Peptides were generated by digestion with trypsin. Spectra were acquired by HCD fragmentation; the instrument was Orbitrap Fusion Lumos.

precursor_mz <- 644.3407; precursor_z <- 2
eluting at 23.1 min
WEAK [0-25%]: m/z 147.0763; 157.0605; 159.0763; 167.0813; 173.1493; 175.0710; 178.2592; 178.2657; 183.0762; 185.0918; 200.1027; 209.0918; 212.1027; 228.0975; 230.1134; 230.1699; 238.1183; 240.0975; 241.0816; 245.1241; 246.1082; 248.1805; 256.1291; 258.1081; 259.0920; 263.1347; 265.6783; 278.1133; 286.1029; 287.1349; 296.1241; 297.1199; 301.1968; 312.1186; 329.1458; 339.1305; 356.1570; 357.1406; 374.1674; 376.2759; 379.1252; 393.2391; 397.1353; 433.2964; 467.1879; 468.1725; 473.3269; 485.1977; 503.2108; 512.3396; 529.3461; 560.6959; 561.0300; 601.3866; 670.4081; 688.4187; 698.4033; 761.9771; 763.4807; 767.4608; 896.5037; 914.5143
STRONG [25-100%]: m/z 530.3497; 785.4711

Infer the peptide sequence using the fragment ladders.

Precursor record: m/z 644.3407 | charge 2+ | neutral mass 1286.667 Da.

Reading the y ions from the C-terminus, with water plus a proton (19.018) as the start:
y1 376.2759: +357.2581 = K(+229.16)
y2 433.2964: +57.0205 = G
y3 530.3497: +97.0533 = P
y4 601.3866: +71.0369 = A
y5 688.4187: +87.0321 = S
y6 785.4711: +97.0524 = P
y7 914.5143: +129.0432 = E
Last y -> MH+ (whole peptide): 373.16 = an unassigned stretch

b ions: N-terminus first, starting mass one proton (1.007):
b2 175.0710: +174.0637 = a mass that would fit S + S
b3 246.1082: +71.0372 = A
b4 374.1674: +128.0592 = Q
b5 503.2108: +129.0434 = E

Partial sequence: <174.0637>AQEPSAPGK[TMT6plex].

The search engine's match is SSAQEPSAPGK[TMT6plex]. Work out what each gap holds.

174.0637 = SS (calculated 174.064)
Total: 1286.667 Da calculated, 1286.667 Da from the precursor.

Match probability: 99%
Assignments: {"376.2759": "y1 +K[TMT6plex]", "433.2964": "y2 +G", "530.3497": "y3 +P", "601.3866": "y4 +A", "688.4187": "y5 +S", "785.4711": "y6 +P", "393.2391": "y6++", "914.5143": "y7 +E", "175.0710": "b2 +SS", "246.1082": "b3 +A", "374.1674": "b4 +Q", "503.2108": "b5 +E", "512.3396": "y3-H2O", "670.4081": "y5-H2O", "767.4608": "y6-H2O", "896.5037": "y7-H2O", "157.0605": "b2-H2O", "228.0975": "b3-H2O", "356.1570": "b4-H2O", "357.1406": "b4-NH3", "485.1977": "b5-H2O", "147.0763": "a2", "159.0763": "int(SA)", "167.0813": "int(PS-H2O)", "185.0918": "int(PS)", "200.1027": "int(AQ)", "230.1134": "int(QE-CO)", "238.1183": "int(PSA-H2O)", "240.0975": "int(QE-H2O)", "256.1291": "int(PSA)", "258.1081": "int(QE)", "287.1349": "int(SAQ)", "329.1458": "int(AQE)", "230.1699": "cleaved tag"}